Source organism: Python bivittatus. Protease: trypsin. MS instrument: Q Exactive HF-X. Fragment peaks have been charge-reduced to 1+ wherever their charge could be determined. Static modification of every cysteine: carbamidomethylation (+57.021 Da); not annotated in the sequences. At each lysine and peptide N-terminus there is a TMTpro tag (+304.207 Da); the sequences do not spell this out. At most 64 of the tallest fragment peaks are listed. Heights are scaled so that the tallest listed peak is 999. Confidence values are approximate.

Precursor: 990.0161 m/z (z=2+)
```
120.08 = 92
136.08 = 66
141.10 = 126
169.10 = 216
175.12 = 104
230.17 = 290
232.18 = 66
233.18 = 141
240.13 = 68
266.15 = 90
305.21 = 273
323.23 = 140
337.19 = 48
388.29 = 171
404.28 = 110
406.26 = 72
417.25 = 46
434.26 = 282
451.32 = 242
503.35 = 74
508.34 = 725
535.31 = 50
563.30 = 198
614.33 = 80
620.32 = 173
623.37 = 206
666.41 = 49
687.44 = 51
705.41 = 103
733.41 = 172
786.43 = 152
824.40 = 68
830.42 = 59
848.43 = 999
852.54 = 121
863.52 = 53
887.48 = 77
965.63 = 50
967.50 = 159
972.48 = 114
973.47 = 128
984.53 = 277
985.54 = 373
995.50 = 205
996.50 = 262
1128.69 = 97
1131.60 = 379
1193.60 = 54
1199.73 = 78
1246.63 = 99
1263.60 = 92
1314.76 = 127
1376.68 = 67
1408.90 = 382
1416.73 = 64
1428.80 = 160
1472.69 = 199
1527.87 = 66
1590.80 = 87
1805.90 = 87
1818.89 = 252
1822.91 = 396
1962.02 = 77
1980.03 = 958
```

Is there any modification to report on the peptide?
Negative.

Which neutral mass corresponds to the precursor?
Take the m/z, subtract 1.00728, multiply what remains by 2, and you get 1978.018 Da.

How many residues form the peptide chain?
12 residues long.

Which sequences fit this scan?
1. EEGLDFPTYDGK, secure

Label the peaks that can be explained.
120.08,Imm-F
136.08,Imm-Y
305.21,cleaved tag
406.26,a(1)+
434.26,b(1)+
451.32,y(1)+
508.34,y(2)+
535.31,a(2)+
563.30,b(2)+
620.32,b(3)+
623.37,y(3)+
705.41,a(4)+
733.41,b(4)+
786.43,y(4)+
830.42,b(5)-H2O+
848.43,b(5)+
887.48,y(5)+
967.50,y(6)-NH3+
984.53,y(6)+
995.50,b(6)+
1131.60,y(7)+
1193.60,b(8)+
1246.63,y(8)+
1416.73,y(10)+

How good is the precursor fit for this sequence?
Compared with the calculated m/z (990.0163), the error amounts to -0.2 ppm.